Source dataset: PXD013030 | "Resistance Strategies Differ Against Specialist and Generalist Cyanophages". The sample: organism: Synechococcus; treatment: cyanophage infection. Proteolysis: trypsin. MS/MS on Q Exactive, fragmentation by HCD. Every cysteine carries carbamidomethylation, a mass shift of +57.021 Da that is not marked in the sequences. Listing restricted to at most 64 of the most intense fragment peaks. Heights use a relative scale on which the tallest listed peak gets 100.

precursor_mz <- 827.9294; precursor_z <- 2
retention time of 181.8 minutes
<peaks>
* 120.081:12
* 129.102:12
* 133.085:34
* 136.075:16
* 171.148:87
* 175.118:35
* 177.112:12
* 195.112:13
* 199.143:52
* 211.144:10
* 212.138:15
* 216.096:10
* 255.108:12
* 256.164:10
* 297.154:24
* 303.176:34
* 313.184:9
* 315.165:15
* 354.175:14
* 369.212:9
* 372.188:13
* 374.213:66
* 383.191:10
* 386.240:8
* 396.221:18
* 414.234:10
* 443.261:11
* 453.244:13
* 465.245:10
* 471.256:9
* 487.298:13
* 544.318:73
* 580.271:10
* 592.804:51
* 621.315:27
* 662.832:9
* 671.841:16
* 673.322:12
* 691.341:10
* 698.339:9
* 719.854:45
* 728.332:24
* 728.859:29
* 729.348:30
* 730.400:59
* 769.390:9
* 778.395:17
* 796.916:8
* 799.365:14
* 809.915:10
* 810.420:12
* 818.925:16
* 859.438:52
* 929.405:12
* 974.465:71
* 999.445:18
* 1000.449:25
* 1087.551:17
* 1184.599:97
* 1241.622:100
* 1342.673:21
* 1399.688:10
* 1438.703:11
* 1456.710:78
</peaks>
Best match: VVGGTGPLDEWGIAGAR
Conf.: very high
Molecular formula: C73H115N21O23 | Intensity explained: 77% | Cleavages seen: 15 of 16 | Precursor neutral mass: 1653.844 Da | Termini: one end was not made by the enzyme | Order not fixed by the main ion series: G15-A16
Annotation:
ion	m/z
a2+	171.148
y1+	175.118
b2+	199.143
PL internal	211.144
GGT internal	216.096
b3+	256.164
y3+	303.176
b4+	313.184
VGGT internal	315.165
TGPL internal	369.212
y4+	374.213
GPLD internal	383.191
a5+	386.240
b5-H2O+	396.221
b5+	414.234
a6+	443.261
b6-H2O+	453.244
b6+	471.256
y5+	487.298
y6+	544.318
y11++	592.804
y12++	621.315
y13-H2O++	662.832
y13++	671.841
y14-H2O++	691.341
y15-H2O++	719.854
y15++	728.859
y7+	730.400
y16-H2O++	769.390
y16++	778.395
precursor-H2O++	818.925
y8+	859.438
y9+	974.465
y10+	1087.551
y11+	1184.599
y12+	1241.622
y13+	1342.673
y14+	1399.688
y15-H2O+	1438.703
y15+	1456.710